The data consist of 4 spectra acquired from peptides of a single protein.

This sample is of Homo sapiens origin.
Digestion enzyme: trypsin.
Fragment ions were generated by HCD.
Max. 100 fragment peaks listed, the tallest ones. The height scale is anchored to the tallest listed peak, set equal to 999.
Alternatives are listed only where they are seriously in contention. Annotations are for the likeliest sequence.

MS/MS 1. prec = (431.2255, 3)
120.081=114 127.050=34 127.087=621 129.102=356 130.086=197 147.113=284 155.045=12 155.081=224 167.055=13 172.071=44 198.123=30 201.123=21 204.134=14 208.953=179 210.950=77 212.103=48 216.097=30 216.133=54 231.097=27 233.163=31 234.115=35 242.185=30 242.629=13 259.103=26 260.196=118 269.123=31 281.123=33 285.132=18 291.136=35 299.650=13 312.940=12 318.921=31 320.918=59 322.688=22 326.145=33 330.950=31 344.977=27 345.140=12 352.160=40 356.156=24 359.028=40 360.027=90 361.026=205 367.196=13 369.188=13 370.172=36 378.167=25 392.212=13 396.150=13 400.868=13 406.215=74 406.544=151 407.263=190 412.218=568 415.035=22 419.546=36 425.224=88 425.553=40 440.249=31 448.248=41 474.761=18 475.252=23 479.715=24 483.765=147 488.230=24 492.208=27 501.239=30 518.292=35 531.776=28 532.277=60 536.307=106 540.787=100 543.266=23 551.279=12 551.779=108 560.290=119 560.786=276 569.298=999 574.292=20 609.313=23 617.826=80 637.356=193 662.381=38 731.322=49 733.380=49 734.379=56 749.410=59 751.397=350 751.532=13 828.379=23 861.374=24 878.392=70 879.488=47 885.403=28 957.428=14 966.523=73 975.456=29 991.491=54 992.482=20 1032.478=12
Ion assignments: imm F at 120.081, a2 at 127.087, y1-H2O at 129.102, y1-NH3 at 130.086, y1 at 147.113, b2 at 155.081, GN internal at 172.071, SK-H2O internal at 198.123, y3²⁺ at 204.134, b3 at 212.103, NT internal at 216.097, SK internal at 216.133, TE internal at 231.097, y2-H2O at 242.185, GNS internal at 259.103, y2 at 260.196, PGN internal at 269.123, b4 at 326.145, NTE internal at 345.140, PGNS internal at 356.156, y6-H2O²⁺ at 367.196, b8-NH3²⁺ at 370.172, TEF internal at 378.167, b5-NH3 at 396.150, y3 at 407.263, y11³⁺ at 412.218, precursor-H2O³⁺ at 425.224, precursor-NH3³⁺ at 425.553, y7²⁺ at 440.249, y8-H2O²⁺ at 474.761, y8-NH3²⁺ at 475.252, y8²⁺ at 483.765, NTEF internal at 492.208, y4-H2O at 518.292, y9-H2O²⁺ at 531.776, y9-NH3²⁺ at 532.277, y4 at 536.307, y9²⁺ at 540.787, y10-H2O²⁺ at 560.290, y10-NH3²⁺ at 560.786, y10²⁺ at 569.298, y11-NH3²⁺ at 609.313, y11²⁺ at 617.826, y5 at 637.356, y6-H2O at 733.380, y6 at 751.397, y7 at 879.488, b9 at 885.403, y8 at 966.523, b10 at 1032.478
Sequence: GPGNSKNTEFLK (99%)

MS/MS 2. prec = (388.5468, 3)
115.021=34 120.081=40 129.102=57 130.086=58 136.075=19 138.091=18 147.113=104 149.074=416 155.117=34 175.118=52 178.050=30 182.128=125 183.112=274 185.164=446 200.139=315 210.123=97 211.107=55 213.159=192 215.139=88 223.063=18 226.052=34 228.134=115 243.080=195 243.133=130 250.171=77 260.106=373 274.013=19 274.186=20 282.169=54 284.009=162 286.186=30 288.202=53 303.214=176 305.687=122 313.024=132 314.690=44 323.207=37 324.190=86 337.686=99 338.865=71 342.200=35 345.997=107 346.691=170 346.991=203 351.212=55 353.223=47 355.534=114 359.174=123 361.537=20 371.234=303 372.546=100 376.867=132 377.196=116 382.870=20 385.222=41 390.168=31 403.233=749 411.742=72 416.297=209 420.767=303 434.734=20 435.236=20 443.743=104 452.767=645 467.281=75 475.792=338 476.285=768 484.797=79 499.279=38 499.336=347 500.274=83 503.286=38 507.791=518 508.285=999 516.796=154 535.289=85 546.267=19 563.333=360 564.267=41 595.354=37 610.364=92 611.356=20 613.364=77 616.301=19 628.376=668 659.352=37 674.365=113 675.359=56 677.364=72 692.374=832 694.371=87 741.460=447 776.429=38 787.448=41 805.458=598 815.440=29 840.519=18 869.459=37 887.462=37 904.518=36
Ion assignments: y1-H2O at 129.102, y1-NH3 at 130.086, y1 at 147.113, VL-CO internal at 185.164, y3-NH3²⁺ at 200.139, VL internal at 213.159, LE-CO internal at 215.139, QV internal at 228.134, b2-NH3 at 243.080, LE internal at 243.133, y4-CH4SO²⁺ at 250.171, b2 at 260.106, y4²⁺ at 282.169, y2-NH3 at 286.186, y2 at 303.214, y5-CH4SO²⁺ at 314.690, VLE-H2O internal at 324.190, y5-H2O²⁺ at 337.686, VLE internal at 342.200, y5²⁺ at 346.691, b3 at 359.174, y6-CH4SO²⁺ at 371.234, precursor-NH3³⁺ at 382.870, LEM[Oxidation] internal at 390.168, y6²⁺ at 403.233, y3 at 416.297, y7-CH4SO²⁺ at 420.767, y7²⁺ at 452.767, y8-CH4SO²⁺ at 484.797, y4-CH4SO at 499.336, y8-H2O²⁺ at 507.791, y8-NH3²⁺ at 508.285, y8²⁺ at 516.796, EM[Oxidation]IR internal at 546.267, y4 at 563.333, y5-CH4SO at 628.376, y5-H2O at 674.365, y5 at 692.374, y6-CH4SO at 741.460, y6-H2O at 787.448, y6 at 805.458, y7 at 904.518
Sequence: MQVLEM[Oxidation]IRK (99%)

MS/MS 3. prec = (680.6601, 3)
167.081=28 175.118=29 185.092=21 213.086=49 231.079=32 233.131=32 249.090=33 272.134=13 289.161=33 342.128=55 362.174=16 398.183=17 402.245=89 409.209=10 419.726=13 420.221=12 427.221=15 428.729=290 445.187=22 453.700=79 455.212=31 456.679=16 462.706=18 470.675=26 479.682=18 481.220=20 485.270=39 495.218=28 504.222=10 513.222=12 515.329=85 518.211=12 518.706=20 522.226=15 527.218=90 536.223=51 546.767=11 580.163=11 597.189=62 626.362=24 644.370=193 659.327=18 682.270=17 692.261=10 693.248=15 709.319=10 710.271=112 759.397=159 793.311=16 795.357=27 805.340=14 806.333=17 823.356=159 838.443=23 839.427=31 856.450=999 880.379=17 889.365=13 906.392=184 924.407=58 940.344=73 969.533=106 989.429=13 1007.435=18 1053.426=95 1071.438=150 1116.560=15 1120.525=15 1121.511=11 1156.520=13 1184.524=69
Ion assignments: y1 at 175.118, PD-CO internal at 185.092, PD internal at 213.086, TM[Oxidation]-H2O internal at 231.079, TM[Oxidation] internal at 249.090, y2-NH3 at 272.134, y2 at 289.161, PDE internal at 342.128, LTM[Oxidation] internal at 362.174, y3 at 402.245, y7-H2O²⁺ at 419.726, y7²⁺ at 428.729, b8-H2O²⁺ at 453.700, LPDE internal at 455.212, b8²⁺ at 462.706, y8²⁺ at 485.270, y4 at 515.329, b9-H2O²⁺ at 527.218, b9²⁺ at 536.223, b5-NH3 at 580.163, b5 at 597.189, y5-H2O at 626.362, y5 at 644.370, precursor-CH4SO³⁺ at 659.327, b6-H2O at 692.261, b6-NH3 at 693.248, b6 at 710.271, y6 at 759.397, a7 at 795.357, b7-H2O at 805.340, b7-NH3 at 806.333, b7 at 823.356, y7-H2O at 838.443, y7-NH3 at 839.427, y7 at 856.450, b8-H2O at 906.392, b8 at 924.407, y8 at 969.533, b9-CH4SO at 1007.435, b9-H2O at 1053.426, b9 at 1071.438, y9 at 1116.560, b10-CH4SO at 1120.525, a10 at 1156.520, b10 at 1184.524
Sequence: NDDHDLLTM[Oxidation]LPDEILNR (99%)

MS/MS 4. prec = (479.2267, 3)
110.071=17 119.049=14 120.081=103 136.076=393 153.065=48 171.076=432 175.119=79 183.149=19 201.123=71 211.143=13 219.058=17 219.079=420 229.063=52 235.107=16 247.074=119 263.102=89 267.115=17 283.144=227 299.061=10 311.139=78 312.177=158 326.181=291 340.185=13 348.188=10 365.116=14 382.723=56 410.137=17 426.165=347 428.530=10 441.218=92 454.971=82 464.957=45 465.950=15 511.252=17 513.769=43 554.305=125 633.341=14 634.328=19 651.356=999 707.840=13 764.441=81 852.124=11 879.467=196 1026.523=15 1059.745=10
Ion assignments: imm H at 110.071, imm F at 120.081, imm Y at 136.076, y1 at 175.119, IP-CO internal at 183.149, IP internal at 211.143, a2 at 219.079, b2-H2O at 229.063, FD-CO internal at 235.107, b2 at 247.074, FD internal at 263.102, YF-CO internal at 283.144, YF internal at 311.139, y2 at 312.177, y5²⁺ at 326.181, PLE internal at 340.185, y6²⁺ at 382.723, b3 at 410.137, YFD internal at 426.165, y3 at 441.218, y8²⁺ at 513.769, y4 at 554.305, y5-H2O at 633.341, y5-NH3 at 634.328, y5 at 651.356, y6 at 764.441, y7 at 879.467, y8 at 1026.523
Sequence: DMYFDIPLEHR (99%)

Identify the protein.
Factor associated with metabolism and energy (CCDC198, Q9NVL8).

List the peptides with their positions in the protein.
DMYFDIPLEHR (78-88), MQVLEMIRK (154-162), NDDHDLLTMLPDEILNR (200-216), GPGNSKNTEFLK (217-228).

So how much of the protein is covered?
49 of 296 residues; coverage 17%.